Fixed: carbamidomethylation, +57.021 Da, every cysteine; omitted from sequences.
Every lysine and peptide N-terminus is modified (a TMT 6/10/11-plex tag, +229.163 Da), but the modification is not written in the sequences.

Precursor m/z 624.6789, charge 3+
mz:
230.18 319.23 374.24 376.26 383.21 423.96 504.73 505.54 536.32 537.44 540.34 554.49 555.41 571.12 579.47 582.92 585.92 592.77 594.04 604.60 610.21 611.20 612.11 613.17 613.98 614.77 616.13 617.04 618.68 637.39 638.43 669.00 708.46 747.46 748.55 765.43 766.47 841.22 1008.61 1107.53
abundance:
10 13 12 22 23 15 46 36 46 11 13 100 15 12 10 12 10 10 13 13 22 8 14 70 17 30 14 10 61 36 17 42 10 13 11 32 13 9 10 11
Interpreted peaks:
376.26  y1 +K
536.32  y2 +C
637.39  y3 +T
319.23  y3(2+)
765.43  y4 +Q
383.21  y4(2+)
582.92  y7(2+) +WNV
579.47  b3 +HIV
708.46  b4 +E
1008.61  b6 +WN
504.73  b6(2+)
1107.53  b7 +V
554.49  b7(2+)
669.00  b9(2+) +QT
747.46  y4-H2O
423.96  y5-H2O(2+)
537.44  y2 13C
638.43  y3 13C
766.47  y4 13C
Putative peptide: HIVEWNVQTCK
Assignment confidence: near certain
Modified residues: only the fixed ones
Molecular formula: C78[13C]8H136N20[15N]2O22S
Matched intensity: 54%
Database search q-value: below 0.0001
Source protein: WD repeat-containing protein 43 (WDR43, Q15061)
Position in protein: 149-159
Taxon: Homo sapiens
Stretches of unproven order: H1-V3, W5-N6

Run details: The sample originates from Homo sapiens. Proteins were cut into peptides with trypsin. MS instrument: Orbitrap Fusion | fragmentation: CID. Fragments were measured at unit resolution, so match them within 0.5 m/z.